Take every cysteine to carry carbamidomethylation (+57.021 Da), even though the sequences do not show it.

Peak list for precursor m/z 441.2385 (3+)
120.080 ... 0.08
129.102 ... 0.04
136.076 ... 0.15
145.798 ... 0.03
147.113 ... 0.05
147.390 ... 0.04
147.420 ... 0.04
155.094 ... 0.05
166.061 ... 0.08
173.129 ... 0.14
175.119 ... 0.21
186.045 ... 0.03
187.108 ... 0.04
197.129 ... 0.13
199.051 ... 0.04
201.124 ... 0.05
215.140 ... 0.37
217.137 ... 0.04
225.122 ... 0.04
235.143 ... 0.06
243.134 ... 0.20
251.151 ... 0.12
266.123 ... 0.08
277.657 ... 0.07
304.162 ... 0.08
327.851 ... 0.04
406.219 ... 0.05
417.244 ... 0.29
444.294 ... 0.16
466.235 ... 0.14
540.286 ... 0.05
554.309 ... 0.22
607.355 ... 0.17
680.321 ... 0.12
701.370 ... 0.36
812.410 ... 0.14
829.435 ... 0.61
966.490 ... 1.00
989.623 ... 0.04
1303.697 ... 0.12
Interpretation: ELIHQFHLER
ID confidence: firm, 99%
PTMs: none; Chemical formula: C60H92N18O16; Precursor mass error: -0.1 ppm; Bonds covered: 8 of 9; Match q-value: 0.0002; Measured neutral mass: 1320.694 Da
Fragment ions:
120.080 ... 0.08 immonium F
129.102 ... 0.04 n/a
136.076 ... 0.15 n/a
145.798 ... 0.03 n/a
147.113 ... 0.05 n/a
147.390 ... 0.04 n/a
147.420 ... 0.04 n/a
155.094 ... 0.05 n/a
166.061 ... 0.08 n/a
173.129 ... 0.14 n/a
175.119 ... 0.21 y1
186.045 ... 0.03 n/a
187.108 ... 0.04 n/a
197.129 ... 0.13 n/a
199.051 ... 0.04 n/a
201.124 ... 0.05 n/a
215.140 ... 0.37 a2
217.137 ... 0.04 n/a
225.122 ... 0.04 b2-H2O
235.143 ... 0.06 n/a
243.134 ... 0.20 b2
251.151 ... 0.12 internal-IH
266.123 ... 0.08 internal-HQ
277.657 ... 0.07 y4²⁺
304.162 ... 0.08 y2
327.851 ... 0.04 n/a
406.219 ... 0.05 y6-H2O²⁺
417.244 ... 0.29 y3
444.294 ... 0.16 n/a
466.235 ... 0.14 n/a
540.286 ... 0.05 y8²⁺
554.309 ... 0.22 y4
607.355 ... 0.17 n/a
680.321 ... 0.12 n/a
701.370 ... 0.36 y5
812.410 ... 0.14 y6-NH3
829.435 ... 0.61 y6
966.490 ... 1.00 y7
989.623 ... 0.04 n/a
1303.697 ... 0.12 n/a

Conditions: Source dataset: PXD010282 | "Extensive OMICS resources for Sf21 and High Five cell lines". The study covers Spodoptera frugiperda and Trichoplusia ni. The sample: strain: High Five; material: cells; extract: tryptic peptides, high pH reversed-phase prefractionated; method: MaxQuant Andromeda peak list, HCD FTMS. The peptides result from digestion with trypsin. The software merged each recognised isotope cluster into one peak at charge 1.